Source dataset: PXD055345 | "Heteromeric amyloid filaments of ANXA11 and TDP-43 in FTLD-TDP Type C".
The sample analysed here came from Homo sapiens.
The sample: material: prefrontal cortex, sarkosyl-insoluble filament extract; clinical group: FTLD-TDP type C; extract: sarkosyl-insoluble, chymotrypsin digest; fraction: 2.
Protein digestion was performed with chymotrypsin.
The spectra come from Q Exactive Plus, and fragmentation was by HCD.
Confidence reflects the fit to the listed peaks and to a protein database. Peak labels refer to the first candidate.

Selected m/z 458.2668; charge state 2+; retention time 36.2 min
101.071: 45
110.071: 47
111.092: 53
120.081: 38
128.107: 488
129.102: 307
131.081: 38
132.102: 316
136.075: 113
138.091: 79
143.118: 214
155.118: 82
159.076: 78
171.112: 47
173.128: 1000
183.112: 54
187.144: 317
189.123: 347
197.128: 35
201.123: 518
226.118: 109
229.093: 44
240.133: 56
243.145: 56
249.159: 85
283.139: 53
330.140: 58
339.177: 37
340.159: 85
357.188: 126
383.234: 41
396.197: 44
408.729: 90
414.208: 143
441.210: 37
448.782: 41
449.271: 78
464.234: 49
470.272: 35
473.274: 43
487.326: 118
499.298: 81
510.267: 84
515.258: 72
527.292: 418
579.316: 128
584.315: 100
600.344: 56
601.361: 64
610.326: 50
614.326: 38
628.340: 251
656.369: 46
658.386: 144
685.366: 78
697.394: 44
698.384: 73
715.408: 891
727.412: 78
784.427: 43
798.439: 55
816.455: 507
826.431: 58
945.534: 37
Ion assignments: 132.102 -> y1, 189.123 -> y2, 487.326 -> y5, 601.361 -> y6, 658.386 -> y7, 715.408 -> y8, 816.455 -> y9, 408.729 -> y9^2, 201.123 -> b2, 614.326 -> b7, 727.412 -> b8, 784.427 -> b9, 171.112 -> y2-H2O, 698.384 -> y8-NH3, 798.439 -> y9-H2O, 183.112 -> b2-H2O, 240.133 -> b3-H2O, 173.128 -> a2, 131.081 -> internal TG-CO, 159.076 -> internal TG, 229.093 -> internal GGN, 243.145 -> internal NK, 330.140 -> internal TGGN, 357.188 -> internal GGNK
Peptide: VTGGNKGIGL
Confidence in the match: almost certain, 99%
Modified residues: none
Molecular formula: C39H70N12O13
Calculated monoisotopic mass: 914.5185 Da
Precursor mass error: +0.6 ppm
Share of listed intensity explained: 54%
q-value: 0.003
Source protein: Carbonyl reductase [NADPH] 1 (CBR1, P16152)
Measured neutral mass: 914.519 Da